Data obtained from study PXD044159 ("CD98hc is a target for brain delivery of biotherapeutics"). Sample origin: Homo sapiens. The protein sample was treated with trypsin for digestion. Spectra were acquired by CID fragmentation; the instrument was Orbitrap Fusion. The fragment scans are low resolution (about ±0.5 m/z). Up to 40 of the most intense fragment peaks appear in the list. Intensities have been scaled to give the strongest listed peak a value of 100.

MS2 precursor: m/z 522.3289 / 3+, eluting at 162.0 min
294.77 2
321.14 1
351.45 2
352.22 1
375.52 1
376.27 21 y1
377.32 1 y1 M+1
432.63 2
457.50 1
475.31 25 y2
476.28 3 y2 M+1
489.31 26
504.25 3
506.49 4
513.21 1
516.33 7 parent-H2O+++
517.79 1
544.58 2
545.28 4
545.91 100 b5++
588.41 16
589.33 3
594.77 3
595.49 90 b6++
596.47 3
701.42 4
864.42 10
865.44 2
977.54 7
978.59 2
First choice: (+229.16)-K(+229.16)EPYNVK(+229.16), 65% or (+229.16)-M(+15.99)WK(+229.16)GLVK(+229.16), 15% or anything else, 20%